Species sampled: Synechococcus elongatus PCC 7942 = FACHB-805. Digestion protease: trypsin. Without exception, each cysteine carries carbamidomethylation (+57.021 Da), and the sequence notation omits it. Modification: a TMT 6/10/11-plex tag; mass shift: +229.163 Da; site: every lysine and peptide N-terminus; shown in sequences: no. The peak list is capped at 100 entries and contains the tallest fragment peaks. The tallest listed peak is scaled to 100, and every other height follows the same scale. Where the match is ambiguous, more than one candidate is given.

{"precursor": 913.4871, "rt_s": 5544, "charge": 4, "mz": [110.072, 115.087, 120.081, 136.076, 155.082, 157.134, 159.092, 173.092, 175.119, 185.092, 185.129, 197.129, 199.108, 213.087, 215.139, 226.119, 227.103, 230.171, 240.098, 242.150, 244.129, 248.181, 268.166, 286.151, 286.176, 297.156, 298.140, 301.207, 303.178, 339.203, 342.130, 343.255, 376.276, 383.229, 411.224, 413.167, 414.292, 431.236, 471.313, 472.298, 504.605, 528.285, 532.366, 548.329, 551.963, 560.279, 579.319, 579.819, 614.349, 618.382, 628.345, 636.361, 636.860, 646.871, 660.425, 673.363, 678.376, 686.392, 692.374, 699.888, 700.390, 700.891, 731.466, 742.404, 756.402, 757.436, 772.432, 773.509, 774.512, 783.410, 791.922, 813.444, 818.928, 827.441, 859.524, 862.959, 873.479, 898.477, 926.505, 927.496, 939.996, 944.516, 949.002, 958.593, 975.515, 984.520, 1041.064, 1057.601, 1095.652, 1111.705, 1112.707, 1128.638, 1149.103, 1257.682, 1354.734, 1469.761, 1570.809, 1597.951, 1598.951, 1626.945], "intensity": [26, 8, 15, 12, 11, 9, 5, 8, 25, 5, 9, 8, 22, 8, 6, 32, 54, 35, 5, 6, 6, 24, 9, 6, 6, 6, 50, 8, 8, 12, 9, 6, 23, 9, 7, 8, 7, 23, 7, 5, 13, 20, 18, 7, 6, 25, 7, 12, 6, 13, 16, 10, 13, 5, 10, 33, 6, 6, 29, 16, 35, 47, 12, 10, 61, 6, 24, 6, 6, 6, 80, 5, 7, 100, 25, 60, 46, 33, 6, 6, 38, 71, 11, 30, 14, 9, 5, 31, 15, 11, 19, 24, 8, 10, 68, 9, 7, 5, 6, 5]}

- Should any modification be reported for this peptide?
  No reportable modification.

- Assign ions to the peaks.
  827.441 (b13++), 791.922 (b12++), 944.516 (y8+), 1354.734 (y12+), 756.402 (b11++), 862.959 (b14++), 227.103 (PE internal), 298.140 (PEA internal), 873.479 (y7+), 939.996 (b16-H2O++), 230.171 (tag ion), 673.363 (y5+), 898.477 (b15++), 226.119 (AAT-H2O internal), 1057.601 (y9+), 958.593 (b7+), 692.374 (b10++), 110.072 (imm H), 560.279 (y4+), 175.119 (y1+), 859.524 (b6+), 1128.638 (y10+), 772.432 (y6+), 431.236 (y3+), 199.108 (PE-CO internal), 628.345 (b9++), 1095.652 (b8+), 120.081 (imm F), 975.515 (b17-H2O++), 618.382 (b4+), 731.466 (b5+), 155.082 (AT-H2O internal), 949.002 (b16++), 1257.682 (y11+), 268.166 (TAL-H2O internal), 984.520 (b17++), 157.134 (AL-CO internal), 342.130 (DPE internal), 185.129 (AL internal), 1469.761 (y13+), 303.178 (y2+), 173.092 (AT internal), 213.087 (DP internal), 197.129 (LT-H2O internal), 301.207 (b1+), 413.167 (DPEA internal), 1149.103 (b20++), 818.928 (b13-NH3++), 1570.809 (y14+), 548.329 (b8++), 414.292 (b2+), 471.313 (b3+), 411.224 (PEAI internal), 242.150 (LQ internal), 215.139 (LT internal), 927.496 (y8-NH3+), 286.176 (TAL internal), 244.129 (AAT internal), 926.505 (y8-H2O+), 783.410 (b12-NH3++), 286.151 (y2-NH3+), 185.092 (DP-CO internal), 1041.064 (b18++)

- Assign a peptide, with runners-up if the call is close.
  {"ALGFLQVHCQQAAAATALTDPEAIATVLEQQR": "99%"}

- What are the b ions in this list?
  b1, b2, b3, b4, b5, b6, b7, b8, b9, b10, b11, b12, b13, b14, b15, b16, b17, b18 and b20.